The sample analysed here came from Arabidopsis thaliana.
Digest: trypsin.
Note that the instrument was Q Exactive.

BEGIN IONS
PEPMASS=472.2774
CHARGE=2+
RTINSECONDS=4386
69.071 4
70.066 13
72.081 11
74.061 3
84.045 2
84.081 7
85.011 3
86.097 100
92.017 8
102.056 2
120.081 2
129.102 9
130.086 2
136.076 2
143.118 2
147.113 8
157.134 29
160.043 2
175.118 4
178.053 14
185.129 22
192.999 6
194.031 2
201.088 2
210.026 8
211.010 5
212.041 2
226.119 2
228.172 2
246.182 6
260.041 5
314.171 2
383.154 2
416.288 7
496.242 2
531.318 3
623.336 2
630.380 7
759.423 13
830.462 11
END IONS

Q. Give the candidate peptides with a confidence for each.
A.
- IAEVDGLVK (prob. 0.99)

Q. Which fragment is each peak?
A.
72.081	immonium V
84.045	immonium E-H2O
84.081	immonium K-NH3
86.097	immonium L/I
102.056	immonium E
129.102	y1-H2O
130.086	y1-NH3
147.113	y1
157.134	a2
185.129	b2
201.088	internal-AE
228.172	y2-H2O
246.182	y2
314.171	b3
416.288	y4
531.318	y5
630.380	y6
759.423	y7
830.462	y8

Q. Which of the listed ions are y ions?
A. y1, y2, y4, y5, y6, y7 and y8.

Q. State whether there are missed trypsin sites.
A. No.

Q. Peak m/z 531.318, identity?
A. Peak m/z 531.318 -> y5: the last 5 residues (DGLVK), charge 1+.

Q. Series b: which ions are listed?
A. b2 and b3.